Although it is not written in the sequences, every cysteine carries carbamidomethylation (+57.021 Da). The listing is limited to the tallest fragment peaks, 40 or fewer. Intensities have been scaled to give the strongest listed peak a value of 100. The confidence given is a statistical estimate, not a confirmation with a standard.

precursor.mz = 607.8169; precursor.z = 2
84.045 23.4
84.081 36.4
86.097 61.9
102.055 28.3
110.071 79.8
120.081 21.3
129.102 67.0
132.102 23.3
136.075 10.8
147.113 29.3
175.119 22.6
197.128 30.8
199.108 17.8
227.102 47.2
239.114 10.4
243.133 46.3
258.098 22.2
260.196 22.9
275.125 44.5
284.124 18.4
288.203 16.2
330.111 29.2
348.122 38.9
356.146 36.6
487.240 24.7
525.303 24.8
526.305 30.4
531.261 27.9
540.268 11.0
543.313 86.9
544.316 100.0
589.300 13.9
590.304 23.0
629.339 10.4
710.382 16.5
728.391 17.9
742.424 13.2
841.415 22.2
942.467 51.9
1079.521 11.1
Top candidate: NSKPVTTPEEI
Confidence: 70%
Next best: none
Fragment annotation: 86.097: imm(L/I) | 243.133: y(2)-H2O | 84.081: imm(K-NH3) | 526.305: b(5) | 102.055: imm(E) | 487.240: y(4) | 84.045: imm(E-H2O) | 132.102: y(1) | 728.391: b(7) | 710.382: b(7)-H2O

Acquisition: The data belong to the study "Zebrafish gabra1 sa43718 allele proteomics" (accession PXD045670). Derived from Danio rerio. The sample: material: whole brain homogenate. The proteins were cleaved with trypsin. Analysis was carried out on Q Exactive.